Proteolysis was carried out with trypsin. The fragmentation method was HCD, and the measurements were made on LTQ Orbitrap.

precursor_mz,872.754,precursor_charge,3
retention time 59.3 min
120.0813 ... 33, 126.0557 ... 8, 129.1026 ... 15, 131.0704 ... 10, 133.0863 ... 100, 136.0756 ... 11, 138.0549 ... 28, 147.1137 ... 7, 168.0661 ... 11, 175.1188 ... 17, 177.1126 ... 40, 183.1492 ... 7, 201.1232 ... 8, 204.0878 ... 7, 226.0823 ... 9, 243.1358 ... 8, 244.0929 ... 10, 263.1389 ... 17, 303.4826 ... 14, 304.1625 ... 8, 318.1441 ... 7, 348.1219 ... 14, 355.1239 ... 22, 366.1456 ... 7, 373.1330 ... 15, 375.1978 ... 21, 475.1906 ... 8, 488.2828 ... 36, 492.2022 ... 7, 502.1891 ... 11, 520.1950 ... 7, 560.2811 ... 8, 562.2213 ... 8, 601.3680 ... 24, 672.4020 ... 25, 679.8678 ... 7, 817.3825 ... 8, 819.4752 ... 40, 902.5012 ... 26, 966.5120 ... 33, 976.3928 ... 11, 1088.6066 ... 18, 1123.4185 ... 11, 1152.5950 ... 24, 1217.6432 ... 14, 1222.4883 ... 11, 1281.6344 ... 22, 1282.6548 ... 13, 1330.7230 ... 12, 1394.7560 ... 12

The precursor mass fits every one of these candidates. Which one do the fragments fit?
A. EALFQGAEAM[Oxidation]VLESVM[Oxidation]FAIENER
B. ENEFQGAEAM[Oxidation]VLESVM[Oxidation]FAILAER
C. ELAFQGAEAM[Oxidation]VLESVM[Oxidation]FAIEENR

Candidate B.

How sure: near certain
Interpreted peaks: 120.0813: imm F, 175.1188: y1, 226.0823: b2-H2O, 243.1358: LE internal, 244.0929: b2, 304.1625: y2, 348.1219: EAM[Oxidation] internal, 355.1239: b3-H2O, 366.1456: M[Oxidation]FA internal, 373.1330: b3, 375.1978: y3, 488.2828: y4, 502.1891: b4-H2O, 520.1950: b4, 601.3680: y5, 672.4020: y6, 819.4752: y7, 902.5012: y8-CH4SO, 966.5120: y8, 976.3928: b9, 1088.6066: y10-CH4SO, 1123.4185: b10, 1152.5950: y10, 1217.6432: y11-CH4SO, 1222.4883: b11, 1281.6344: y11, 1394.7560: y12